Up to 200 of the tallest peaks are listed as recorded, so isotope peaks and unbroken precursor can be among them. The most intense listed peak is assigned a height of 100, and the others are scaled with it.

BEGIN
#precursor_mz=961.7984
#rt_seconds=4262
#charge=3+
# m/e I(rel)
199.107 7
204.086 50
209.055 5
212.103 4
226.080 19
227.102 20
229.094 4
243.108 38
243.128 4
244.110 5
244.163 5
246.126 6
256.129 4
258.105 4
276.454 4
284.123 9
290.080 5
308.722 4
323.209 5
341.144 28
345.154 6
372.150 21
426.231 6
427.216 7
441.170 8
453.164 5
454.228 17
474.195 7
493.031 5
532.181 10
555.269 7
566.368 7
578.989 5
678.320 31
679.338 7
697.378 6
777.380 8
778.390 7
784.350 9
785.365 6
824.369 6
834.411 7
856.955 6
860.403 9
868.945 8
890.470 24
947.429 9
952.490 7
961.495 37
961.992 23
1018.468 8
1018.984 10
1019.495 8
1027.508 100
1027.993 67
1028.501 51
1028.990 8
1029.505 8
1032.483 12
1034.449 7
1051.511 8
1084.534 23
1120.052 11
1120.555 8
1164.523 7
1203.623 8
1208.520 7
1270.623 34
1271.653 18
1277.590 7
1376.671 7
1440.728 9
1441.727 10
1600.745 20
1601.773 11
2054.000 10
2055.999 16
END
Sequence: NQEC[Carbamidomethyl]IALPEN[Deamidated]IC[Carbamidomethyl]GIGWHLVGNSC[Carbamidomethyl]LK
Match confidence: 50%
Other contenders: NQEC[Carbamidomethyl]IALPENIC[Carbamidomethyl]GIGWHLVGNSC[Carbamidomethyl]LK isolated at M+1 - 40%
Deamidation and a 13C precursor both add about 1 Da.
Observed mass: 2882.373 Da
What each peak is, assuming the first:
| m/z | ion |
|---|---|
| 226.080 | b(2)-NH3 |
| 243.108 | b(2) |
| 244.110 | b(2) isotope |
| 372.150 | b(3) |
| 532.181 | b(4) |
| 678.320 | y(6) |
| 777.380 | y(7) |
| 778.390 | y(7) isotope |
| 890.470 | y(8) |
| 1018.984 | y(18)-H2O 2+ |
| 1027.993 | y(18) 2+ |
| 1028.501 | y(18) 2+ isotope |
| 1084.534 | y(19) 2+ |
| 1120.052 | y(20) 2+ |
| 1120.555 | y(20) 2+ isotope |
| 1270.623 | y(11) |
| 1440.728 | y(13) |
| 1441.727 | y(13) isotope |
| 1600.745 | y(14) |

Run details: The sample was sourced from Homo sapiens. Digestion was done with trypsin. Dissociation method: HCD.